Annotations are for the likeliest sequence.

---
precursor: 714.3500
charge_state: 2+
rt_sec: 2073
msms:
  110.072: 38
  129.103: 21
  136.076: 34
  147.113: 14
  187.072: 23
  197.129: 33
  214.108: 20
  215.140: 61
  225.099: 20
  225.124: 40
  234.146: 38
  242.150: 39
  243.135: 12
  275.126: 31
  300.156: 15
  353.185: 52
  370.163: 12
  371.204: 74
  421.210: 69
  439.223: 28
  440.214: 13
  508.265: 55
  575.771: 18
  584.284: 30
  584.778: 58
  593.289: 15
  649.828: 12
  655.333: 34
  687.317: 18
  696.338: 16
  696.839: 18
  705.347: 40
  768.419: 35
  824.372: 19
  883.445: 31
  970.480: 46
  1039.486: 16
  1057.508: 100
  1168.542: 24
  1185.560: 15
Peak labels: {"1057.508": "b9", "371.204": "y3", "215.140": "a2", "584.778": "y10-NH3^2+", "508.265": "y4", "353.185": "b3-H2O", "970.480": "y8", "225.124": "b2-H2O", "705.347": "prec-H2O^2+", "242.150": "int(LQ)", "110.072": "H immonium", "234.146": "y2", "768.419": "y6", "655.333": "y5", "883.445": "y7", "275.126": "int(HH)", "584.284": "y10-H2O^2+", "1168.542": "y10-NH3", "129.103": "y1-H2O", "225.099": "int(HS)", "1039.486": "b9-H2O", "593.289": "y10^2+", "1185.560": "y10", "147.113": "y1", "440.214": "b4-H2O", "649.828": "y11^2+", "243.135": "b2"}
Top hit: ELQSSDLFHHSK
Probability correct: 99%
Modifications: none
Formula: C62H94N18O21
Calculated mass: 1426.6841 Da
Cleavages seen: 10 of 11
Protein match: Procollagen-lysine,2-oxoglutarate 5-dioxygenase 1 (PLOD1, Q02809)
Protein's organism: Homo sapiens
Precursor neutral mass: 1426.685 Da
Order not fixed by the main ion series: Q3-S4

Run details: This one is from Homo sapiens. The peptide ions were fragmented by HCD.